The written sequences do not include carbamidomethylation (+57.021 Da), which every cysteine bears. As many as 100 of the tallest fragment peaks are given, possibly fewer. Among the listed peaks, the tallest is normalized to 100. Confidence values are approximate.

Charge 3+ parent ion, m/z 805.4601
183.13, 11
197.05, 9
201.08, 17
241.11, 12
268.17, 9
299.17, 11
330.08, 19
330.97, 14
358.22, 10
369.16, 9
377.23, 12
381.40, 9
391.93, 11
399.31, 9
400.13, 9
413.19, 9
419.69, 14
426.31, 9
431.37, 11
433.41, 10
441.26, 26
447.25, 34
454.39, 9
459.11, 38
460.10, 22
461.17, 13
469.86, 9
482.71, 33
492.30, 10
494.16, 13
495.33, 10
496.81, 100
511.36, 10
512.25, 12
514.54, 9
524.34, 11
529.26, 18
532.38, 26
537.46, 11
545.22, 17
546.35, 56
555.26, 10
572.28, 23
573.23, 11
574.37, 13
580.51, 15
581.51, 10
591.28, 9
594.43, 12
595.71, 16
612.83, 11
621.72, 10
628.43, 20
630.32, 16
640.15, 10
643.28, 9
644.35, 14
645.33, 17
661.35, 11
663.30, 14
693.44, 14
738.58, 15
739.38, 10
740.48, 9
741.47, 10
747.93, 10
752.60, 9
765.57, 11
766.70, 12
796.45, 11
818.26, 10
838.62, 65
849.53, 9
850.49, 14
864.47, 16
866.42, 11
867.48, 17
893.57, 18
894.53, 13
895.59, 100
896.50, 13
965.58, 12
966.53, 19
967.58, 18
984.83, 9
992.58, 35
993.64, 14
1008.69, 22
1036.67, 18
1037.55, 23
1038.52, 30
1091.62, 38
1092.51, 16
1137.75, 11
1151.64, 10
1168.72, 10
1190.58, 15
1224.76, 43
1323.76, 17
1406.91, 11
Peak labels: 496.81 -> b9 2+; 895.59 -> y8; 838.62 -> y7; 546.35 -> b10 2+; 1224.76 -> y11; 1091.62 -> b10; 992.58 -> b9; 1008.69 -> y9; 628.43 -> y5; 529.26 -> y4; 1323.76 -> y12; 1092.51 -> b10 M+1; 864.47 -> b8; 693.44 -> b6; 993.64 -> b9 M+1; 896.50 -> y8 M+1; 594.43 -> b5; 612.83 -> y11 2+; 1137.75 -> y10; 741.47 -> y6; 511.36 -> y4-H2O
Putative peptide: VPFIHVGNQVVSELGPIVQFVK(+8) (prob. 0.99)
Mods: a heavy SILAC label on K22; Formula: C108[13C]6H180N26[15N]2O29; Explained intensity: 37%; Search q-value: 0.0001; Neutral mass: 2413.358 Da

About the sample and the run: The biological source of the sample is Homo sapiens. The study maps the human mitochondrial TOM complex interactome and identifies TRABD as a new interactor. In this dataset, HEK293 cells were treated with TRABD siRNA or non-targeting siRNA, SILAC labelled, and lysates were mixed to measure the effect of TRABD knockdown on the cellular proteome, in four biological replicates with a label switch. The sample: strain: HEK293 Flp-In T-REx; material: whole cell lysate; medium: SILAC DMEM high glucose with 10% dialyzed FBS; time: 72 h after siRNA transfection; silac mix: TRABD siRNA versus non-targeting siRNA. For digestion, trypsin was used. Instrument = Orbitrap Ascend; fragmentation = HCD. Fragment tolerance: 0.5 m/z.